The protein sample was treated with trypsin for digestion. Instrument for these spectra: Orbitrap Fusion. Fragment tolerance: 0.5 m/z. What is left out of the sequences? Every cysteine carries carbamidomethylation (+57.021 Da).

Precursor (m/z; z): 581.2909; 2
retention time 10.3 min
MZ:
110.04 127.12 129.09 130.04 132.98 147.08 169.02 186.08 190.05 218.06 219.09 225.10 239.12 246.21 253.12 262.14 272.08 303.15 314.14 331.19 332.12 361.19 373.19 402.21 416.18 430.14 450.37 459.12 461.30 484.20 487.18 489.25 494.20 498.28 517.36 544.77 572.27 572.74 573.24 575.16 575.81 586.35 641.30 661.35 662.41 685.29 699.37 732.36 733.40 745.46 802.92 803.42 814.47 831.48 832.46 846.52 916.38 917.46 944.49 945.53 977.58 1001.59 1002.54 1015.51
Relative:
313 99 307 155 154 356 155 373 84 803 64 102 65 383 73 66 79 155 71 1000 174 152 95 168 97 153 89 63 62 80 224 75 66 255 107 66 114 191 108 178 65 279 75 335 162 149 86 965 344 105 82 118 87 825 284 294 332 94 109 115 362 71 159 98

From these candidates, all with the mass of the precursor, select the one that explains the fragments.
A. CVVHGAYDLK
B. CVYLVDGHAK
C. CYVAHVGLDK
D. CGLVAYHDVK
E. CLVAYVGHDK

(D)
Matched b and y ions by option: 5 for A, 6 for B, 6 for C, 16 for D and 6 for E.

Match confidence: confident
Fragment assignments: {"331.19": "b3", "732.36": "y6", "831.48": "y7", "218.06": "b2", "246.21": "y2", "147.08": "y1", "733.40": "y6 isotope", "661.35": "y5", "916.38": "b8", "110.04": "imm(H)", "129.09": "y1-H2O", "832.46": "y7 isotope", "498.28": "y4", "402.21": "a4", "662.41": "y5 isotope", "303.15": "a3", "132.98": "a1", "430.14": "b4", "361.19": "y3", "572.27": "precursor-H2O++", "944.49": "y8", "1015.51": "b9", "416.18": "y7++", "917.46": "b8 isotope", "814.47": "y7-NH3", "190.05": "a2", "484.20": "b5-NH3", "314.14": "b3-NH3", "1001.59": "y9"}